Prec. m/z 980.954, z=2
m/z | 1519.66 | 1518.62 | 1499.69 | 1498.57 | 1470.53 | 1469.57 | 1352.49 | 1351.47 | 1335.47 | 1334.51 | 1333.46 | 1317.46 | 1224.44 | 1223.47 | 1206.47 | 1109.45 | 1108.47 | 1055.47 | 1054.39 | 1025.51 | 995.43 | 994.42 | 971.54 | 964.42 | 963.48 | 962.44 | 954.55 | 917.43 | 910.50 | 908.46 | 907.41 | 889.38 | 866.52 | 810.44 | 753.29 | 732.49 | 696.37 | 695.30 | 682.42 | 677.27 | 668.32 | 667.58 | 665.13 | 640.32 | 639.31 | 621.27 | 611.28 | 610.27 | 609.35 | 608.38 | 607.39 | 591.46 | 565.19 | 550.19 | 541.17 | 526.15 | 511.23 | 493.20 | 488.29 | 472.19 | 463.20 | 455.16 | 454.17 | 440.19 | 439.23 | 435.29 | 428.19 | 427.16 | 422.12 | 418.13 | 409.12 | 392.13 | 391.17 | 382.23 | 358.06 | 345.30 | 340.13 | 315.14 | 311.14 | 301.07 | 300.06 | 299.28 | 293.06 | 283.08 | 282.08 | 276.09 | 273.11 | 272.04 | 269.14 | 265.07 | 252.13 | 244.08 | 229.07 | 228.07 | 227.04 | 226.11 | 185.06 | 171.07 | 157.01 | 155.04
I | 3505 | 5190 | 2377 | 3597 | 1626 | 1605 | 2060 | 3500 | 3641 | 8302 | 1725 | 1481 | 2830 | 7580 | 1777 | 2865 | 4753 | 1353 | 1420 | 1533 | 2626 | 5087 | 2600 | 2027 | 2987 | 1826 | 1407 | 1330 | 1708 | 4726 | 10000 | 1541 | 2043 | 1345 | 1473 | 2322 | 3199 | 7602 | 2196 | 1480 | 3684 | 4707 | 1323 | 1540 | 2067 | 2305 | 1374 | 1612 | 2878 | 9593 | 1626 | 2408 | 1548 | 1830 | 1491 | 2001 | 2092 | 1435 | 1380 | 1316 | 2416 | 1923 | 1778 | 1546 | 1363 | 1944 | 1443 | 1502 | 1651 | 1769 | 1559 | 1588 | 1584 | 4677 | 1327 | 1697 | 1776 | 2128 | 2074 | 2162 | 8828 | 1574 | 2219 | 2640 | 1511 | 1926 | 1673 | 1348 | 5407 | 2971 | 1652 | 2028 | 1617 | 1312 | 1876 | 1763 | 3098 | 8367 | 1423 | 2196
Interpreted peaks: 155.04: y(1), 171.07: b(2), 269.14: y(2), 272.04: a(3), 282.08: b(3)-H2O, 300.06: b(3), 382.23: y(3), 454.17: y(8)++, 463.20: b(4), 493.20: y(4)-H2O, 511.23: y(4), 608.38: y(5), 609.35: y(5) 13C, 610.27: b(5), 677.27: y(6)-H2O, 695.30: y(6), 696.37: y(6) 13C, 810.44: y(7), 889.38: y(8)-H2O, 907.41: y(8), 908.46: y(8) 13C, 994.42: y(9), 995.43: y(9) 13C, 1054.39: b(9), 1108.47: y(10), 1109.45: y(10) 13C, 1206.47: y(11)-NH3, 1223.47: y(11), 1224.44: y(11) 13C, 1334.51: y(12)-NH3, 1335.47: y(12)-NH3 13C, 1351.47: y(12), 1352.49: y(12) 13C, 1498.57: y(13), 1499.69: y(13) 13C
Peptide matches:
1) AVEYFQDNSPDSPELNK[Label:13C(6)15N(2)] [99%]
PTMs: a heavy SILAC label on K17
Share of listed intensity explained: 52%
Backbone bonds with an ion: 15 of 16
Precursor neutral mass: 1959.893 Da

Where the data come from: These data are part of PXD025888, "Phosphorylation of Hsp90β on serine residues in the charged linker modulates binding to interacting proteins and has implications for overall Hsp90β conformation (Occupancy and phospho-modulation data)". The analysed material came from Homo sapiens. The experiment used Orbitrap Fusion as its mass spectrometer. Fragment m/z values are accurate only to about 0.5.